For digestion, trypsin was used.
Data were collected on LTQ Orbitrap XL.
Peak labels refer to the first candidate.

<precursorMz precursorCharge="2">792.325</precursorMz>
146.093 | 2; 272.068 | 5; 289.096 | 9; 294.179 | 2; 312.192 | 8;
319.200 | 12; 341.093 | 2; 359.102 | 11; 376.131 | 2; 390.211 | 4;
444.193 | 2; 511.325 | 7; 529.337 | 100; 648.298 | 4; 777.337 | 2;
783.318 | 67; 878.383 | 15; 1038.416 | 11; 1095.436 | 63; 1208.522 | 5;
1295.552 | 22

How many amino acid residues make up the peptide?
Length: 14 residues.

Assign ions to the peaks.
y4 390.211, y6 +EE 648.298, y7 +E 777.337, y8 +T 878.383, y9 +C[Carbamidomethyl] 1038.416, y10 +G 1095.436, y11 +I 1208.522, y12 +S 1295.552, b2 +QC[Carbamidomethyl] 289.096, b3 +S 376.131, b2-NH3 272.068, b3-NH3 359.102, precursor-H2O++ 783.318

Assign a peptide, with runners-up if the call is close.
{"QC[Carbamidomethyl]SIGC[Carbamidomethyl]TEEEASGR": "near certain, 99%"}

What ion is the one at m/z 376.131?
The peak at m/z 376.131 belongs to b3, i.e. the first 3 residues (QCS), charge 1+.

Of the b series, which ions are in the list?
b2 and b3.

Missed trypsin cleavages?
None present.

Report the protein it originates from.
Protein CobW (cobW, Q88H57), residues 55 to 68.